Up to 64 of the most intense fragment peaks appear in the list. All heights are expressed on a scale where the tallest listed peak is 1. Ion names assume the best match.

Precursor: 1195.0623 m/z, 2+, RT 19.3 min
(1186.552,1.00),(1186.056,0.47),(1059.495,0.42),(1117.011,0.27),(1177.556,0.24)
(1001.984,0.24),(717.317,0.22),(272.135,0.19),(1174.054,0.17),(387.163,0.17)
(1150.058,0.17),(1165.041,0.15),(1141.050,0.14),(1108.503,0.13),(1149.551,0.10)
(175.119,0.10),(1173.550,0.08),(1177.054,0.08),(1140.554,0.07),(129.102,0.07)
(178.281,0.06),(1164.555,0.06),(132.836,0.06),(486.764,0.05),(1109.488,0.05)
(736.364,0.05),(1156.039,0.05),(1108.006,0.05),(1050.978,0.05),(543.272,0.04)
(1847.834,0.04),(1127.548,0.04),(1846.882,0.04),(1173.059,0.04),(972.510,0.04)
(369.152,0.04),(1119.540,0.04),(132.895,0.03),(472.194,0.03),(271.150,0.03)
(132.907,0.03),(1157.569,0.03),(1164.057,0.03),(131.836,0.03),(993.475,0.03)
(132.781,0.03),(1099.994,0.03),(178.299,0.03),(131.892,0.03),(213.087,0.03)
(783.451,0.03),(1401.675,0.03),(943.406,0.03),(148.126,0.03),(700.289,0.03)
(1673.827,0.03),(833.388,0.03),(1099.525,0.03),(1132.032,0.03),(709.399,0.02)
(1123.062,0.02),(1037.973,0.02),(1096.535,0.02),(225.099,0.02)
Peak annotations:
| m/z | ion |
|---|---|
| 175.119 | y1 |
| 272.135 | b2 |
| 369.152 | b3-H2O |
| 387.163 | b3 |
| 472.194 | y4-NH3 |
| 700.289 | y6-NH3 |
| 717.317 | y6 |
| 943.406 | y8 |
| 993.475 | y17-NH3++ |
| 1001.984 | y17++ |
| 1050.978 | y18-NH3++ |
| 1059.495 | y18++ |
| 1108.006 | b19++ |
| 1108.503 | y19-NH3++ |
| 1117.011 | y19++ |
| 1186.056 | prec-H2O++ |
| 1186.552 | prec-NH3++ |
| 1846.882 | y16 |
Top candidate: RDDRPQVLMYATPEPMGPC(cam)R (confidence 90%)
Modifications: carbamidomethylation on C19 | Molecular formula: C100H161N31O31S3 | Theoretical neutral mass: 2388.1137 Da | Protein: Cullin-9 (Cul9, Q80TT8) | Neutral mass: 2388.110 Da

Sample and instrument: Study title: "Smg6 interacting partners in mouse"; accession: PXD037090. Species sampled: Mus musculus. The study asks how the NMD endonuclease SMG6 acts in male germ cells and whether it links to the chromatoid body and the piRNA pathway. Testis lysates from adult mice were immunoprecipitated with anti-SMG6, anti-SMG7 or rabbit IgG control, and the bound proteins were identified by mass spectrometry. Adult mouse testis lysate in nondenaturing buffer; IP with anti-SMG6, anti-SMG7 or rabbit IgG on Dynabeads Protein G; washed; nanoLC (C18, 30 min gradient) Orbitrap MS with HCD data-dependent acquisition. Experimental condition: material: chromatoid body from testis; genotype: control (Smg6 floxed, Ngn3-Cre negative); extract: DDX4 immunoprecipitation (chromatoid body isolation). Digestion was done with trypsin. The peptide ions were fragmented by HCD; the mass spectrometer was LTQ Orbitrap Elite.